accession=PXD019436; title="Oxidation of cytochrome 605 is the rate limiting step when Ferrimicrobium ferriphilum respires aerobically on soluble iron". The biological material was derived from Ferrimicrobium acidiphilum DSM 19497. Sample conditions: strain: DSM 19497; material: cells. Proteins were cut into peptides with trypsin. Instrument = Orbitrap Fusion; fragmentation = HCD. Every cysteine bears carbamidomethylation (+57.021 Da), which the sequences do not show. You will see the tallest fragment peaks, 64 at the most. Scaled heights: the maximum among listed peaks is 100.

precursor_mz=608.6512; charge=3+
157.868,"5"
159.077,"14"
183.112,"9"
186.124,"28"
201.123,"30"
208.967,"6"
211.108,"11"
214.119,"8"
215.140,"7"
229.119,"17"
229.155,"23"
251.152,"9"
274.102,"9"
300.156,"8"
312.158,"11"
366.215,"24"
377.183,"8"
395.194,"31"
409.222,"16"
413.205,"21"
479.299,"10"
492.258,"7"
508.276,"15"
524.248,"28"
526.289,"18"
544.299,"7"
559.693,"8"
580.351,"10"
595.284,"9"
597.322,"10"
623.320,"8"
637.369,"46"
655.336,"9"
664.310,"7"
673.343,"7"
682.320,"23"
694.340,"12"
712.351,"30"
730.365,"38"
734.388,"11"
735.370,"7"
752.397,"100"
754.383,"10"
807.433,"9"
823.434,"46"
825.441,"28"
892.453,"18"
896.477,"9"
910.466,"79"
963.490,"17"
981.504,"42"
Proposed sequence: EVTTIEGLASADGTLHPL (very strong)
Mods: none; Formula: C79H130N20O29; Precursor mass error: +0.3 ppm; Intensity explained: 75%; Protein's organism: Ferrimicrobium acidiphilum; Precursor neutral mass: 1822.932 Da; Termini: one end was not made by the enzyme; Order taken from the database: E1-V2, T3-I5, P17-L18
Peak assignments:
157.868,"5" [n/a]
159.077,"14" [AS internal]
183.112,"9" [n/a]
186.124,"28" [n/a]
201.123,"30" [a2]
208.967,"6" [n/a]
211.108,"11" [b2-H2O]
214.119,"8" [n/a]
215.140,"7" [TI internal]
229.119,"17" [b2]
229.155,"23" [y2]
251.152,"9" [LH internal]
274.102,"9" [SAD internal]
300.156,"8" [IEG internal]
312.158,"11" [b3-H2O]
366.215,"24" [y3]
377.183,"8" [n/a]
395.194,"31" [n/a]
409.222,"16" [GTLH internal]
413.205,"21" [b4-H2O]
479.299,"10" [y4]
492.258,"7" [n/a]
508.276,"15" [n/a]
524.248,"28" [n/a]
526.289,"18" [b5-H2O]
544.299,"7" [b5]
559.693,"8" [n/a]
580.351,"10" [y5]
595.284,"9" [n/a]
597.322,"10" [n/a]
623.320,"8" [n/a]
637.369,"46" [y6]
655.336,"9" [b6-H2O]
664.310,"7" [n/a]
673.343,"7" [b6]
682.320,"23" [n/a]
694.340,"12" [n/a]
712.351,"30" [b7-H2O]
730.365,"38" [b7]
734.388,"11" [y7-H2O]
735.370,"7" [n/a]
752.397,"100" [y7]
754.383,"10" [n/a]
807.433,"9" [n/a]
823.434,"46" [y8]
825.441,"28" [b8-H2O]
892.453,"18" [y9-H2O]
896.477,"9" [b9-H2O]
910.466,"79" [y9]
963.490,"17" [y10-H2O]
981.504,"42" [y10]